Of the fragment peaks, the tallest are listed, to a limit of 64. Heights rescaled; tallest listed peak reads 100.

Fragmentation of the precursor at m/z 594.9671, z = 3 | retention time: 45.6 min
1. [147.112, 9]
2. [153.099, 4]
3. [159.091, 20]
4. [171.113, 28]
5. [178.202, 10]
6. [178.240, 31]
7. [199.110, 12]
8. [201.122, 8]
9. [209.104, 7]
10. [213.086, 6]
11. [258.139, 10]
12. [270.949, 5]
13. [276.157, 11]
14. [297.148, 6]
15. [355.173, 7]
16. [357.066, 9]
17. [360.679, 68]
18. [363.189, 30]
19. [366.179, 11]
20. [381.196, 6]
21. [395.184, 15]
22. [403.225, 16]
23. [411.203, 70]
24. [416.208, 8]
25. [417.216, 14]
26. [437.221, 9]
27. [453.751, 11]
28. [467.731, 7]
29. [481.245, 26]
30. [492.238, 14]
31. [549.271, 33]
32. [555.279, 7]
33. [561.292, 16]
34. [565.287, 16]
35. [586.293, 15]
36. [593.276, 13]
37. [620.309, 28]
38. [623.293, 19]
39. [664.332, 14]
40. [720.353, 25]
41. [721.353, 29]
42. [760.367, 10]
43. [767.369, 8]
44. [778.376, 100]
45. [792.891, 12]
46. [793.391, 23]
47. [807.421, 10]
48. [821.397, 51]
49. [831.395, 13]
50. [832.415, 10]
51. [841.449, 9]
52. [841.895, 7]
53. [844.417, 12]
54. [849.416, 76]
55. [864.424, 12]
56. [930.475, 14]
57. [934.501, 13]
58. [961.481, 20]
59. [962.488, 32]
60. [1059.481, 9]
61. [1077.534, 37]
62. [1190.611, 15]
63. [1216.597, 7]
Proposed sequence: TPWAHIDIAGTAWSEK [0.99]
Modifications: none
Matched intensity: 63%
Bond coverage: 13 of 15
Source protein: Uncharacterized protein (I4F81_008087, A0ACC3C6Y4)
Precursor neutral mass: 1781.879 Da
Order not shown by the fragments: T1-P2, W3-A4
What each peak is:
y1	147.11
imm(W)	159.09
a2	171.11
b2	199.11
int. AH	209.10
y2	276.16
b5(2+)	297.15
y3	363.19
int. HID	366.18
int. WAH	395.18
b7(2+)	411.20
y8-H2O(2+)	416.21
int. PWAH	492.24
y4	549.27
a5	565.29
b5	593.28
y5	620.31
y12(2+)	664.33
int. PWAHID	720.35
y6	721.35
y7-H2O	760.37
y7	778.38
y14(2+)	792.89
b7	821.40
y8-H2O	831.40
y15-H2O(2+)	832.42
y8	849.42
y9	962.49
y10	1077.53
y11	1190.61
b12-H2O	1216.60

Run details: The biological source of the sample is Pyropia haitanensis. Experimental condition: material: thalli; treatment: hydrated (control). Protein cleavage by trypsin. Instrument: Orbitrap Fusion Lumos, HCD.